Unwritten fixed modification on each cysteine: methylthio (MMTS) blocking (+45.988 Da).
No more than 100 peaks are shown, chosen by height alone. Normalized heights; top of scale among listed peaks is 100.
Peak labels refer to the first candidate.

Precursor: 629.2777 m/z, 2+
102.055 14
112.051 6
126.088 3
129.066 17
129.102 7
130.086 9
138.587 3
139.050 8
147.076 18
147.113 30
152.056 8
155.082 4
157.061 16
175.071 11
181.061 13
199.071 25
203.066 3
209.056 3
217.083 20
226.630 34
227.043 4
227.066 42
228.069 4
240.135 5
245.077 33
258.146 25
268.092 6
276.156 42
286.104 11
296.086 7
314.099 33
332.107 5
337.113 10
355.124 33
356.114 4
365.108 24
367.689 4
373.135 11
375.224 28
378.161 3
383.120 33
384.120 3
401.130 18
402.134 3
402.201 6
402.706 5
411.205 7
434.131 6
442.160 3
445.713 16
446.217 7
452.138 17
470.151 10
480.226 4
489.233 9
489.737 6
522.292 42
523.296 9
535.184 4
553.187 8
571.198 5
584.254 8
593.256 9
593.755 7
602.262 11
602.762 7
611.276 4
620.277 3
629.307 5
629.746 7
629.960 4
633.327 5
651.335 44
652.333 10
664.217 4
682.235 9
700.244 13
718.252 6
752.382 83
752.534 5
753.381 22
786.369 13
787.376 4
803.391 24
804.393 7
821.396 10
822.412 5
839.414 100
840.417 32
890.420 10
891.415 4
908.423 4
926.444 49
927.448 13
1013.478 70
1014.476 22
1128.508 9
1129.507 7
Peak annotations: 147.113 is y1 +K, 276.156 is y2 +E, 375.224 is y3 +V, 522.292 is y4 +F, 651.335 is y5 +E, 752.382 is y6 +T, 839.414 is y7 +S, 926.444 is y8 +S, 1013.478 is y9 +S, 1128.508 is y10 +D, 245.077 is b2 +ED, 332.107 is b3 +S, 129.102 is y1-18, 130.086 is y1-17, 258.146 is y2-18, 633.327 is y5-18, 367.689 is y6-18^2, 821.396 is y7-18, 411.205 is y7-18^2, 227.066 is b2-18, 314.099 is b3-18, 401.130 is b4-18, 718.252 is b7-18, 102.055 is a1, 217.083 is a2, 620.277 is precursor-18^2, 147.076 is int SS-28, 157.061 is int SS-18, 175.071 is int SS, 203.066 is int DS, 228.069 is b2-18 M+1, 402.134 is b4-18 M+1, 523.296 is y4 M+1, 652.333 is y5 M+1, 753.381 is y6 M+1, 840.417 is y7 M+1, 927.448 is y8 M+1, 1014.476 is y9 M+1, 1129.507 is y10 M+1
Candidate sequences:
  EDSSSTEFVEK (very high, 99%)
PTMs: none | Calculated monoisotopic mass: 1256.5408 Da | Explained intensity: 62% | From protein: Sorting nexin-2 (SNX2, O60749) | Observed mass: 1256.541 Da | Residues the ladder does not order: none

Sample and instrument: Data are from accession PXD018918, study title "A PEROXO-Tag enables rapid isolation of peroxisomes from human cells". Sample origin: Homo sapiens. The sample: strain: HEK293T; material: whole-cell lysate; extract: none (whole-cell digest); pool: Control-PEROXO and HA-PEROXO cells combined, high pH fractionated. Digested with trypsin. These spectra were measured on Q Exactive HF-X.